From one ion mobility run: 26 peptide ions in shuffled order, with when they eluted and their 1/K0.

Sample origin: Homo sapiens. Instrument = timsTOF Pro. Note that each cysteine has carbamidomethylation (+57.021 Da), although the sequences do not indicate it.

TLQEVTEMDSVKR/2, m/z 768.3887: 39.1 min, 1/K0 1.027
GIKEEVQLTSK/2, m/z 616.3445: 31.2 min, 1/K0 0.923
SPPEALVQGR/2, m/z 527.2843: 32.3 min, 1/K0 0.834
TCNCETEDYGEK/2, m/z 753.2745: 19.1 min, 1/K0 0.985
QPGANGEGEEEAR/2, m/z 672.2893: 15.4 min, 1/K0 0.909
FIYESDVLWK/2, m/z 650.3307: 71.2 min, 1/K0 0.953
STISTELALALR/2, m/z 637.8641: 72.5 min, 1/K0 1.005
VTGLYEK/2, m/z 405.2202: 22.6 min, 1/K0 0.765
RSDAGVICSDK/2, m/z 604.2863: 15.3 min, 1/K0 0.900
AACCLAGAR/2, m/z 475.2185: 17.8 min, 1/K0 0.794
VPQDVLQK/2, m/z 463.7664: 29.0 min, 1/K0 0.804
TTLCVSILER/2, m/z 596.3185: 59.9 min, 1/K0 0.905
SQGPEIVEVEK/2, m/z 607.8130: 38.4 min, 1/K0 0.904
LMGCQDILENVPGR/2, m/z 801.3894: 62.5 min, 1/K0 1.038
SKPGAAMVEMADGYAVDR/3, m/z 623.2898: 51.6 min, 1/K0 0.841
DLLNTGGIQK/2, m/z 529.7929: 44.8 min, 1/K0 0.868
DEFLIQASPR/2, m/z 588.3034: 53.9 min, 1/K0 0.933
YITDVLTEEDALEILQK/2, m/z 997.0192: 95.1 min, 1/K0 1.194
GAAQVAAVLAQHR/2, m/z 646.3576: 40.2 min, 1/K0 0.986
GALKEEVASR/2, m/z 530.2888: 17.5 min, 1/K0 0.858
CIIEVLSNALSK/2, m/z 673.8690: 81.2 min, 1/K0 0.981
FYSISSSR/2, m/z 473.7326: 29.2 min, 1/K0 0.815
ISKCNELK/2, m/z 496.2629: 17.2 min, 1/K0 0.843
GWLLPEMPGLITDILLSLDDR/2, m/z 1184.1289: 114.7 min, 1/K0 1.279
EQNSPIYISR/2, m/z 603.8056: 37.5 min, 1/K0 0.902
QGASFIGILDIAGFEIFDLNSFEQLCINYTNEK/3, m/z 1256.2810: 114.5 min, 1/K0 1.186